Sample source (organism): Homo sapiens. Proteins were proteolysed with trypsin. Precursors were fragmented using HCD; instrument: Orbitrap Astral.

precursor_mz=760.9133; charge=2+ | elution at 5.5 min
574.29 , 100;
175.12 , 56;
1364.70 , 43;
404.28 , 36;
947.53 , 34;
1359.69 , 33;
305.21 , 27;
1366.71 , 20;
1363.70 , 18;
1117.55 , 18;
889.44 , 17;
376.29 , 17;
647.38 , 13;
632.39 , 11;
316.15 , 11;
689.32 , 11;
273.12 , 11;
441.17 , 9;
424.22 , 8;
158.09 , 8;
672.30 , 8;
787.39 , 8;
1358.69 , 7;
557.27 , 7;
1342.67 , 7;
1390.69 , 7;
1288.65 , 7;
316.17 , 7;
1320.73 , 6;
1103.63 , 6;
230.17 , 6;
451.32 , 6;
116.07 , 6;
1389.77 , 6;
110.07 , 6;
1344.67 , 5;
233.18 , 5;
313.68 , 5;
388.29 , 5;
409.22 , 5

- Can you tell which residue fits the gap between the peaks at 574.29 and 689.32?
  Observed 115.03, residue mass 115.03, matched to aspartate (D).

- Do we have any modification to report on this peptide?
  Modified: yes (a TMTpro tag on the N-terminus).

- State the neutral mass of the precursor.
  1519.812 Da = 2 × (m/z − 1.00728).

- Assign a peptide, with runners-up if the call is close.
  (+304.21)-VVESLDVGQDR 99%

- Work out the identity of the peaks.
  574.29 [y5], 175.12 [y1], 404.28 [b1], 947.53 [b6], 305.21 [whole tag], 1117.55 [y10], 889.44 [y8], 376.29 [a1], 632.39 [b3], 316.15 [internal-VES], 689.32 [y6], 273.12 [y2-NH3], 158.09 [y1-NH3], 672.30 [y6-NH3], 557.27 [y5-NH3], 1103.63 [b8]

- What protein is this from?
  Collagen alpha-3(VI) chain (COL6A3, P12111), residues 1054 to 1064.